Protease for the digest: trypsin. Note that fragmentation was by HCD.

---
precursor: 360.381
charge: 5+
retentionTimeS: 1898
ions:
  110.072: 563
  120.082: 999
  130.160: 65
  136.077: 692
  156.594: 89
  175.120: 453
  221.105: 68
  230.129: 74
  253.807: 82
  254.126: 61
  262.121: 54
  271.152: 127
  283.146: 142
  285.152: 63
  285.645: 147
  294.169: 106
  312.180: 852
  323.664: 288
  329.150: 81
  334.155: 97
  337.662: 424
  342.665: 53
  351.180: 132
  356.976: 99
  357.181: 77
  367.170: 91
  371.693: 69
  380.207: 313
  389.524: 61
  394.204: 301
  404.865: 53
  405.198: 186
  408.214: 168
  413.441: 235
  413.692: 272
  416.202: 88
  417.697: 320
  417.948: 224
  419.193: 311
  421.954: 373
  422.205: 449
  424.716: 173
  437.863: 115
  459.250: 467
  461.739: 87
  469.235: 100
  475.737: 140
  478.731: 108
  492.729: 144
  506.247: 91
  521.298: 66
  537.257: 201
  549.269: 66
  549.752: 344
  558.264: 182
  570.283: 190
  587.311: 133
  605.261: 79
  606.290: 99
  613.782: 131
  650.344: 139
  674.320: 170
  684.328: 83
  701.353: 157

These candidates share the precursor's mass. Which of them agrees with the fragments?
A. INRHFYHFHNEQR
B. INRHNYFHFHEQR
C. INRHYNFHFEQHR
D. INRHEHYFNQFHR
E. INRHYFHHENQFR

D fits best. Matches among the b and y ions: 2 for A, 2 for B, 4 for C, 16 for D and 2 for E.

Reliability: almost certain, 99%
Annotation: imm H = 110.072 | imm F = 120.082 | imm Y = 136.077 | y2++ = 156.594 | y1 = 175.120 | y3++ = 230.129 | int(FN) = 262.121 | int(NR) = 271.152 | y4-NH3++ = 285.645 | y2-H2O = 294.169 | y2 = 312.180 | y5-NH3++ = 342.665 | y5++ = 351.180 | p-NH3^5 = 356.976 | p-NH3^5 isotope = 357.181 | b6++ = 394.204 | int(NRH) = 408.214 | y6-NH3++ = 416.202 | y6++ = 424.716 | y3 = 459.250 | b7++ = 475.737 | y7++ = 506.247 | b4 = 521.298 | int(NRHE) = 537.257 | b8++ = 549.269 | y4-NH3 = 570.283 | y4 = 587.311 | b9++ = 606.290 | b5 = 650.344 | y5-NH3 = 684.328 | y5 = 701.353